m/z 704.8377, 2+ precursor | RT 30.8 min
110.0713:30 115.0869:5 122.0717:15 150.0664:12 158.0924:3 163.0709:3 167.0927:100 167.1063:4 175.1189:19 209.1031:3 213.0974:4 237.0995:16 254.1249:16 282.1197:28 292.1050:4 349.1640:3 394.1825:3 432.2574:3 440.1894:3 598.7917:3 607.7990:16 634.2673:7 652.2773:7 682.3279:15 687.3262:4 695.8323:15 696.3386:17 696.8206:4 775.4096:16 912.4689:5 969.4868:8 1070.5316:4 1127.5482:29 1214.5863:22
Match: H(cam)SGTGHGQASSAVR
Probability correct: 0.50
Alternative assignments: (cam)-HSGTGHGQASSAVR, probability 0.35
Too few site-determining ions to place the modification firmly.
Protein: Filaggrin (FLG, P20930)
Position in protein: 722-735
Measured neutral mass: 1407.661 Da
Peak assignments under the best match:
110.0713 30 imm. H
115.0869 5 none
122.0717 15 none
150.0664 12 none
158.0924 3 y1-NH3
163.0709 3 none
167.0927 100 a1
167.1063 4 none
175.1189 19 y1
209.1031 3 none
213.0974 4 none
237.0995 16 none
254.1249 16 a2
282.1197 28 b2
292.1050 4 none
349.1640 3 none
394.1825 3 int HGQA
432.2574 3 y4
440.1894 3 b4
598.7917 3 y13-H2O++
607.7990 16 y13++
634.2673 7 b6
652.2773 7 none
682.3279 15 none
687.3262 4 none
695.8323 15 prec-H2O++
696.3386 17 prec-H2O++ isotope
696.8206 4 none
775.4096 16 y8
912.4689 5 y9
969.4868 8 y10
1070.5316 4 y11
1127.5482 29 y12
1214.5863 22 y13

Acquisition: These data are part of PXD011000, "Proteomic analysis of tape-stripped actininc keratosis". organism=Homo sapiens. Conditions of this sample: material: skin stratum corneum (tape strip); clinical group: normal skin. Proteins were subjected to digestion with trypsin. Instrument: Q Exactive; fragmentation: HCD.